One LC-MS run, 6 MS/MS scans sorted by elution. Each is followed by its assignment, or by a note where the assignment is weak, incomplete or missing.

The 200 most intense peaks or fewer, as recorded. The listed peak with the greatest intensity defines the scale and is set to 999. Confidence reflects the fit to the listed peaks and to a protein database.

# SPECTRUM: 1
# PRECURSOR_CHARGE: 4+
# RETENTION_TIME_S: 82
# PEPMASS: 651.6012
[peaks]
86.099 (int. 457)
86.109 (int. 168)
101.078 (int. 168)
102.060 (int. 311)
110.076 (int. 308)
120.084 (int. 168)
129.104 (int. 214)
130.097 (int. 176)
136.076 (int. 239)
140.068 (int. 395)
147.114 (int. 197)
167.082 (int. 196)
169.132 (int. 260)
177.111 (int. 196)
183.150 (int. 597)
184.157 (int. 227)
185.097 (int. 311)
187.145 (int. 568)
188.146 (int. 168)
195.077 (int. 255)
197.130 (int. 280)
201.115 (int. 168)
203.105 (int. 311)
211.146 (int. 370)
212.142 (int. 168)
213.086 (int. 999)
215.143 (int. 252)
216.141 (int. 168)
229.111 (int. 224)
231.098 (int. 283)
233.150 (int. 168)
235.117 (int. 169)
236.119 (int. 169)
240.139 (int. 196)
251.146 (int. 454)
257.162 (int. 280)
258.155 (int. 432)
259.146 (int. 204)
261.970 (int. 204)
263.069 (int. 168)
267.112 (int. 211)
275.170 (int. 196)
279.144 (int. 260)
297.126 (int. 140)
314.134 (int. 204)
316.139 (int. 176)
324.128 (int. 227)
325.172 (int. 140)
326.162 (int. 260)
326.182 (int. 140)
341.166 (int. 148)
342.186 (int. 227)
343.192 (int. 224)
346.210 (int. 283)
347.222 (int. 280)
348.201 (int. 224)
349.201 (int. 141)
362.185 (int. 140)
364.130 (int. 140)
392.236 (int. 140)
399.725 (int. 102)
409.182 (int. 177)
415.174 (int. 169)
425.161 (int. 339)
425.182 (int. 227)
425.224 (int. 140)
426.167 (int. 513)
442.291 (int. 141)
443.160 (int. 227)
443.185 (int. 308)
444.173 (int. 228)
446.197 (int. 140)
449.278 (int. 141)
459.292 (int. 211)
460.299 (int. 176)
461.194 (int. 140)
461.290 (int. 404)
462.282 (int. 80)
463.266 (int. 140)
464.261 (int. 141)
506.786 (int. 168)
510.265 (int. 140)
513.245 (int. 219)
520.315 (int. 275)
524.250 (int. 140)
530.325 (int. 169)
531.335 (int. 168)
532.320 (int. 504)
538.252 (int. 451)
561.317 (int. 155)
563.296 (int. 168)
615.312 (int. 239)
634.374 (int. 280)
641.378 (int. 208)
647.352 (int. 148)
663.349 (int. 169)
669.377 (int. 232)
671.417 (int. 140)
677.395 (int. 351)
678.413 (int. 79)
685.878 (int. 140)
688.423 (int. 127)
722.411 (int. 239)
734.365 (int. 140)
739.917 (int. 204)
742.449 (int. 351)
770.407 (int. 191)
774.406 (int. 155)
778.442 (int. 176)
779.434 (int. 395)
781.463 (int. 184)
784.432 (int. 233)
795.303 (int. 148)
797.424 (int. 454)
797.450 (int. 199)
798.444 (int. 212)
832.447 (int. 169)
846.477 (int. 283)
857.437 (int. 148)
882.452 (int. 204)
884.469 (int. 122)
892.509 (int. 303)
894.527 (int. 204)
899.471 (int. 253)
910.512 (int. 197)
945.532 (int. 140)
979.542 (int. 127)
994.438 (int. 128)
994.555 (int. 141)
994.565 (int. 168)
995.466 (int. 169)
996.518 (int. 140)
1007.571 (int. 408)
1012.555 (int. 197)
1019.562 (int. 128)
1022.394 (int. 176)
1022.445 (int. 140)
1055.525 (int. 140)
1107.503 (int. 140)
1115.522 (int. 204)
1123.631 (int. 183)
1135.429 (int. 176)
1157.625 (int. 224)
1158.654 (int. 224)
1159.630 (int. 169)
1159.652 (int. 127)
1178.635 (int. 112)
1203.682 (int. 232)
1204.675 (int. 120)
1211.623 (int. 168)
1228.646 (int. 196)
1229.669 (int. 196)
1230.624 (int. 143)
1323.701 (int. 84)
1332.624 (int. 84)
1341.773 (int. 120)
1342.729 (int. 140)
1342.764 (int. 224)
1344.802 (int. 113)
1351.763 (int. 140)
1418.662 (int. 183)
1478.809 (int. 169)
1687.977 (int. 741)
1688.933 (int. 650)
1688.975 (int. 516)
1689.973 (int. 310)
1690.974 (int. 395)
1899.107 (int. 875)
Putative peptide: ETETLMPLPIHLAHQLTFALAQK as its M+1 isotope
Est. probability: 70%
Lower-ranked matches: ETETLMPLPIHLAHQ(deam)LTFALAQK 10%
Assignments (first sequence):
b2-H2O 213.086
y15 1687.977
y15 13C 1688.975
immonium L/I 86.099
y15 13C3 1690.974
y6 677.395
a2 203.105
y15 13C2 1689.973
b4-H2O 443.185
y16-NH3++ 892.509
y3 346.210
b2 231.098
y2-H2O 257.162
y4 459.292
y1 147.114
y2 275.170
b22++ 1228.646
y7 778.442
y5 530.325
b4 461.194

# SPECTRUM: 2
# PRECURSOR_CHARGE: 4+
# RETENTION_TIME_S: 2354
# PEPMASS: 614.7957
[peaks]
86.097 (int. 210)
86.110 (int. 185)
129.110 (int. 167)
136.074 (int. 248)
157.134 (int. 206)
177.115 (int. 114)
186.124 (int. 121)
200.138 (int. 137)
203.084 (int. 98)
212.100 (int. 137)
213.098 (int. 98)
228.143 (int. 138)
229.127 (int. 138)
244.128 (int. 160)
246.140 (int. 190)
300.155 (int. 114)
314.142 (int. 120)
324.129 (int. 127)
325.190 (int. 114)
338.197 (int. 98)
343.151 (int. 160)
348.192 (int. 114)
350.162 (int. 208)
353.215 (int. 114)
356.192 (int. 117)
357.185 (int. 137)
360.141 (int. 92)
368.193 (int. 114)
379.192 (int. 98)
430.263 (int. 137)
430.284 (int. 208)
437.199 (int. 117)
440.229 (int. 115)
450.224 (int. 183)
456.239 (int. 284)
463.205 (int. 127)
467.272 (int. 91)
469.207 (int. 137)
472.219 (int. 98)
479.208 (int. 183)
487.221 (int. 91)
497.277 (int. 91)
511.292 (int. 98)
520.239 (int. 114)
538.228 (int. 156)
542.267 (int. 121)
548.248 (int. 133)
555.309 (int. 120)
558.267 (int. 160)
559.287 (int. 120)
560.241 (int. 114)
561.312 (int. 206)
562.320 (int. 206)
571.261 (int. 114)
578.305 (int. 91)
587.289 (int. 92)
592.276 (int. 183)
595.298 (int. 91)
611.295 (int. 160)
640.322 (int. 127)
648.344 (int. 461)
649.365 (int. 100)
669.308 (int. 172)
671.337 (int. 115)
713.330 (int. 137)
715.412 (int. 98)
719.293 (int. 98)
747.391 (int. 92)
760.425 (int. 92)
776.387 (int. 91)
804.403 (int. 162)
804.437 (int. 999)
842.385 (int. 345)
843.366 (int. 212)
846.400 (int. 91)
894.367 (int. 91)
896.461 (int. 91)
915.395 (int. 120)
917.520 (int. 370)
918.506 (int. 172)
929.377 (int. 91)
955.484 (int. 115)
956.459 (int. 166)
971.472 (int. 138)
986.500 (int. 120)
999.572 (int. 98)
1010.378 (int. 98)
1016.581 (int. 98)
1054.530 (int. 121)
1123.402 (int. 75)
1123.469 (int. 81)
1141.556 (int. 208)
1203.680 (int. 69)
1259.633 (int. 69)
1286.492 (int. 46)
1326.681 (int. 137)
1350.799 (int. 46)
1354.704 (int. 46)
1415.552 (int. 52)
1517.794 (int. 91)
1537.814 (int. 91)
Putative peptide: QVVC(cam)AASDGATAALSVISYLEHH(cam)
Est. probability: 40%
Lower-ranked matches: none
Assignments:
y6 842.385
immonium Y 136.074
immonium L/I 86.097
y2 350.162
y9 1141.556
y3 479.208
y4 592.276
y15-H2O++ 804.403
b5 558.267
b6-H2O 611.295
a2 200.138
y8 1054.530
y1 213.098

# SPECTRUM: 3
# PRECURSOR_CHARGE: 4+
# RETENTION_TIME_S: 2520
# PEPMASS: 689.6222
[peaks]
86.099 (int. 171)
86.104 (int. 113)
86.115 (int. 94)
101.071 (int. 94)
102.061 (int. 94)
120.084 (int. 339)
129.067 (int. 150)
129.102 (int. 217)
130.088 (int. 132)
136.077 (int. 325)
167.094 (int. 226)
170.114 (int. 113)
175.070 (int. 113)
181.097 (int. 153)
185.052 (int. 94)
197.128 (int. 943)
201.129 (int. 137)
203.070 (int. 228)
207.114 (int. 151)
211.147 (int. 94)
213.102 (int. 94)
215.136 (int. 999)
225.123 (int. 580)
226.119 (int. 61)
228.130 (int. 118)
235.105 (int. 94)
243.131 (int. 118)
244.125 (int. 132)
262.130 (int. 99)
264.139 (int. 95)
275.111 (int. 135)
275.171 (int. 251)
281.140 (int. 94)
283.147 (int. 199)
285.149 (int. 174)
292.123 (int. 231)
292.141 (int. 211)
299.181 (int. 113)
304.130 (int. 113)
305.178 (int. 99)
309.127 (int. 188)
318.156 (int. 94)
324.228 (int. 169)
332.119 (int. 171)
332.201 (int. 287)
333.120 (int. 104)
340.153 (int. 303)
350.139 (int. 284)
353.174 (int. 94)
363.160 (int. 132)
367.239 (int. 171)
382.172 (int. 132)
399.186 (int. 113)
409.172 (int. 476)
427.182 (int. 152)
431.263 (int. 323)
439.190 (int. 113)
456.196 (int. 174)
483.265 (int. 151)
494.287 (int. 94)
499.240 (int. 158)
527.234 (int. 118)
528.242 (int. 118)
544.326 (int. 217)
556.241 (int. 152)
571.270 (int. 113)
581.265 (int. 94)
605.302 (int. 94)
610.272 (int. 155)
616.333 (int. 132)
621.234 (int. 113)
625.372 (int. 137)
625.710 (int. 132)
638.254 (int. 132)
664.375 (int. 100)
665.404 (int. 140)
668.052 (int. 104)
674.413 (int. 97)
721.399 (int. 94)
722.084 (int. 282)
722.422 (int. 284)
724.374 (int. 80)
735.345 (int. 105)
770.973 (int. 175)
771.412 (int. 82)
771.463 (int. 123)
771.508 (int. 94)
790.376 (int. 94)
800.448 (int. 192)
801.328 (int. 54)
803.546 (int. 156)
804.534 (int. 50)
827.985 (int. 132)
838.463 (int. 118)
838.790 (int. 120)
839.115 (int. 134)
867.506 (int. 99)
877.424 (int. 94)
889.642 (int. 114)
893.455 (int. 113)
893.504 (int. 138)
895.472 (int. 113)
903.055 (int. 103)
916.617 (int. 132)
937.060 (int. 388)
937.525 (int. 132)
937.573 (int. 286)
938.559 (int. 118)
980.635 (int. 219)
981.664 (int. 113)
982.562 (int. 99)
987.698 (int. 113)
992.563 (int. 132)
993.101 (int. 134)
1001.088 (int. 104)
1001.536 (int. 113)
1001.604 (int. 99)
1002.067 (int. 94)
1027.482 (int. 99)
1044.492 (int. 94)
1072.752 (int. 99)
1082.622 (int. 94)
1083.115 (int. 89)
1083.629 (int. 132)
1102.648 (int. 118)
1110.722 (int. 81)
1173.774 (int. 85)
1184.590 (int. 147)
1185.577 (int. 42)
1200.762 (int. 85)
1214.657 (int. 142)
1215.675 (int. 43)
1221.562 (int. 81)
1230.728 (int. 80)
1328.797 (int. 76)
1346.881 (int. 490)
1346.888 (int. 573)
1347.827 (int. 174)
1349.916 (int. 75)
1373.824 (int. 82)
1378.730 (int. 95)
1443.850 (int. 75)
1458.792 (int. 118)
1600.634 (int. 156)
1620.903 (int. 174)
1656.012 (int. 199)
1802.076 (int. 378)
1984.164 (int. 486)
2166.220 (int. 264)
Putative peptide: EIDSFYQAFNH(cam)PLRPLLLIVGGAK
Est. probability: 40%
Lower-ranked matches: none
Assignments:
a2 215.136
b2-H2O 225.123
y13 1346.888
y18-NH3 1984.164
y17++ 937.060
y16 1802.076
immonium F 120.084
immonium Y 136.077
y5 431.263
b3-H2O 340.153
y19+++ 13C 722.422
y19+++ 722.084
y3 275.171
y10 980.635
y1-H2O 129.102
int FNH(cam) 456.196
immonium L/I 86.099
int PLL 324.228
b4-H2O 427.182
y18-NH3++ 992.563
y1-NH3 130.088
y22+++ 13C 838.790
y22+++ 838.463
b2 243.131
int AFNH(cam) 527.234
y18++ 1001.088
y19++ 1082.622
immonium Q 101.071
y19++ 13C 1083.115

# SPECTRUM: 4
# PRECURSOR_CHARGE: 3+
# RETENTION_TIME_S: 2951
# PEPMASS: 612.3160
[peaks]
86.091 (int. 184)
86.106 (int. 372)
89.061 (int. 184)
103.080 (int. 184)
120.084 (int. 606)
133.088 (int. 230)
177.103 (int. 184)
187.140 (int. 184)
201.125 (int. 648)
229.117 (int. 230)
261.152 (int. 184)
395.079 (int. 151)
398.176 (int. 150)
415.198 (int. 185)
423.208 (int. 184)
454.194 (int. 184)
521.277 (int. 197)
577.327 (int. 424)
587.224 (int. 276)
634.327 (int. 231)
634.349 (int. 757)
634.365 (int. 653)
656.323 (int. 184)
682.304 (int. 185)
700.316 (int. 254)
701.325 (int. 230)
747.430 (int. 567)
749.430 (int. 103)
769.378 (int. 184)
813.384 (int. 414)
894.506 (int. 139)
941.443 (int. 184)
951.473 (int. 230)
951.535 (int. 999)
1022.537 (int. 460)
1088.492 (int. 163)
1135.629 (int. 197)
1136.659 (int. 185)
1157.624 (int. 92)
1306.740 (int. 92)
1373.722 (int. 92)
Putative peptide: DLDN(deam)AGLIAGFIGPYGLK
Est. probability: 90%
Lower-ranked matches: none
PTMs: deamidation on N4
Backbone bonds with an ion: 9 of 17
Protein match: Proline--tRNA ligase (proS, A0AB37UZR5)
Assignments:
y9 951.535
y6 634.349
a2 201.125
immonium F 120.084
y7 747.430
y10 1022.537
y5 577.327
b8 813.384
b6 587.224
b7 700.316
b2 229.117
b7 13C 701.325
y11 1135.629
b7-H2O 682.304
b10 941.443
b11 1088.492
y8 894.506

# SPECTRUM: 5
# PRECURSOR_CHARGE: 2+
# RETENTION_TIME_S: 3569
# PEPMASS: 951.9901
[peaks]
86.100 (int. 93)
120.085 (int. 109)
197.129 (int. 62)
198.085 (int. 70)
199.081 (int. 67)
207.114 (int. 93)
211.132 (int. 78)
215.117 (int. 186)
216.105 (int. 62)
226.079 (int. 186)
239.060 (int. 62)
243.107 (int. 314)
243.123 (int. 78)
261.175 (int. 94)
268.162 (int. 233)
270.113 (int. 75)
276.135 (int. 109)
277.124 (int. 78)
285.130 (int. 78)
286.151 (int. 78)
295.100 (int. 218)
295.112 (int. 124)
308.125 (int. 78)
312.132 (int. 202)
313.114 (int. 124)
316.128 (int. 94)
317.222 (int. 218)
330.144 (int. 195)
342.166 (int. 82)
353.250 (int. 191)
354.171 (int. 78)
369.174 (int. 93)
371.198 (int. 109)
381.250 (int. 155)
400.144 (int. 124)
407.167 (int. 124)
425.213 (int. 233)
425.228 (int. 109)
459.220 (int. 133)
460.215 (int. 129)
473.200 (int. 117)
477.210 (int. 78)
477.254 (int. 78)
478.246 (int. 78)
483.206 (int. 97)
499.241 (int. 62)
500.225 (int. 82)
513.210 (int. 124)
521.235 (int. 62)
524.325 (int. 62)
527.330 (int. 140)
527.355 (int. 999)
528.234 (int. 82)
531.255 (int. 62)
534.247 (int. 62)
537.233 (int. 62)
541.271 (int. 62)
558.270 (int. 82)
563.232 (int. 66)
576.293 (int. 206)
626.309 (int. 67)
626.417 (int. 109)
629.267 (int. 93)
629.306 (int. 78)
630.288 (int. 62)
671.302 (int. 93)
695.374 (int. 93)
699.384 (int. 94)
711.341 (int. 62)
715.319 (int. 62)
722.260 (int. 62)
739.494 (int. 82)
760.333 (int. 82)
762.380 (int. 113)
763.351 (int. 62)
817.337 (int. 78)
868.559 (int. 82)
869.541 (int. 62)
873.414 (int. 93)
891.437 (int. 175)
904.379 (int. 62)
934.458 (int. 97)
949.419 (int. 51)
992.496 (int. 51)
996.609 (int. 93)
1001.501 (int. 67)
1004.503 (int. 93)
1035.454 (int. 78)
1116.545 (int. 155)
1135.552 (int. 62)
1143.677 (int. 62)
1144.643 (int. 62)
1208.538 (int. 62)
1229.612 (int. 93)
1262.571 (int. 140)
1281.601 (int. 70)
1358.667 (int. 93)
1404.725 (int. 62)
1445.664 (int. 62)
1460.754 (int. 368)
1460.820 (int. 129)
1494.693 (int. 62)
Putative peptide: (cam)-NASIGEMFQELVPIGIK
Est. probability: 75%
Lower-ranked matches: none
Assignments:
y5 527.355
y13 1460.754
b2 243.107
b4-H2O 425.213
y3 317.222
b3-H2O 312.132
b3 330.144
a2 215.117
b2-NH3 226.079
int PIGI 381.250
b3-NH3 313.114
y6 626.417
b12-H2O 1358.667
y9 996.609
b7 760.333
y8 868.559
y7 739.494
b9 1035.454
y10 1143.677

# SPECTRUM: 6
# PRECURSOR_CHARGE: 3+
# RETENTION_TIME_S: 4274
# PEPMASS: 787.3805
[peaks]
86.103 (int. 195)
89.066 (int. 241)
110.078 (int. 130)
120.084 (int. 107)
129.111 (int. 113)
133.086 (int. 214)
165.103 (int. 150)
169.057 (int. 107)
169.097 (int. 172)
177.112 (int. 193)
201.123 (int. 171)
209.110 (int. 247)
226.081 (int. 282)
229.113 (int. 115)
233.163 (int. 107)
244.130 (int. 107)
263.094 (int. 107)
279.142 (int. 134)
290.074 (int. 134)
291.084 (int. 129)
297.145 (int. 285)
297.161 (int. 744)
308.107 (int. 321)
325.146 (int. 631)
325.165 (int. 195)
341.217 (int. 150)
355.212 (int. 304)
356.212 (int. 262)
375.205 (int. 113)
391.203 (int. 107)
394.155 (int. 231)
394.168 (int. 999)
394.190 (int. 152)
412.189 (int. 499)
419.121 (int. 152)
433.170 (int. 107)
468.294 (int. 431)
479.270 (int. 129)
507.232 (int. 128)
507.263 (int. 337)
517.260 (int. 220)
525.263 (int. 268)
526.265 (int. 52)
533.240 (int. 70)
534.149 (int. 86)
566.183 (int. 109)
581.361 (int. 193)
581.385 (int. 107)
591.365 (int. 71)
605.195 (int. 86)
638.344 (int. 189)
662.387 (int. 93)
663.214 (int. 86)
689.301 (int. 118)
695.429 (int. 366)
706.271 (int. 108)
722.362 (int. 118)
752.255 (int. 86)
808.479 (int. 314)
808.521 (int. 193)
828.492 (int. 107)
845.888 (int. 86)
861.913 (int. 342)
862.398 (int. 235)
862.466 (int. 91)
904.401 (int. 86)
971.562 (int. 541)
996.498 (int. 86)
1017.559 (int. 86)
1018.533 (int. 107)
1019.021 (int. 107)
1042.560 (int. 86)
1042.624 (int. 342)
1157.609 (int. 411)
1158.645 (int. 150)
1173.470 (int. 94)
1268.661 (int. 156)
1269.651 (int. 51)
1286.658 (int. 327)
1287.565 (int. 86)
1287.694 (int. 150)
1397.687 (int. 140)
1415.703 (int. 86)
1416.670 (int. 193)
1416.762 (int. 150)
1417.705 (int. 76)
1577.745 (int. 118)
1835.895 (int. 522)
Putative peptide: AN(-nh3)GVSLIFC(cam)EEDAYLNILHAK
Est. probability: 70%
Lower-ranked matches: none
Assignments:
b5-H2O 394.168
b4 325.146
y8 971.562
y15 1835.895
b5 412.189
y4 468.294
y10 1157.609
y6 695.429
y14++ 861.913
y9 1042.624
b6-H2O 507.263
y11 1286.658
int FC(cam) 308.107
y3 355.212
b3 226.081
b6 525.263
b7 638.344
y2-NH3 201.123
y11-H2O 1268.661
int C(cam)EE 419.121
int LNI 341.217
y12-H2O 1397.687
b2 169.057
int GVS 244.130
y5 581.385
int C(cam)EED 534.149
y12 1415.703
b6 13C 526.265

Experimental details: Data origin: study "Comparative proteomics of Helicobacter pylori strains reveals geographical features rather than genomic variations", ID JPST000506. The sample: organism: Helicobacter pylori. Proteins were cut into peptides with trypsin.